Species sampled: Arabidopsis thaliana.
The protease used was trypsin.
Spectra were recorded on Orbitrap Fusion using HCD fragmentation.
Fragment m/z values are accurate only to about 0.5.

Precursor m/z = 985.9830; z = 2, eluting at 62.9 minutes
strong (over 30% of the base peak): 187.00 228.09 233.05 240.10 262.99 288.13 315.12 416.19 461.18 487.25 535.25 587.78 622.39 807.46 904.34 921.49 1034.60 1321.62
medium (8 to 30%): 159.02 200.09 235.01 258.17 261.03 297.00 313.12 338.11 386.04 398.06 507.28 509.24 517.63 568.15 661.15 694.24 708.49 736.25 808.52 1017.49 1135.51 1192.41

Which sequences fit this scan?
LNIGHSNANITGEQALFDG (99%)

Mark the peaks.
921.49: b9; 1034.60: b10; 807.46: b8; 1321.62: b13; 228.09: b2; 461.18: b9++; 622.39: b6; 535.25: b5; 1017.49: b10-NH3; 200.09: a2; 736.25: b7; 507.28: a5; 338.11: y3; 1135.51: b11; 398.06: b4; 313.12: a3; 808.52: b8 isotope; 708.49: a7

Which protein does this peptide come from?
Transcription factor SPATULA (SPT, Q9FUA4), residues 346 to 364; it is shared, with other genes numbering 3.

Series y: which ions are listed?
y3.

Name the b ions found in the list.
b2, b4, b5, b6, b7, b8, b9, b10, b11 and b13.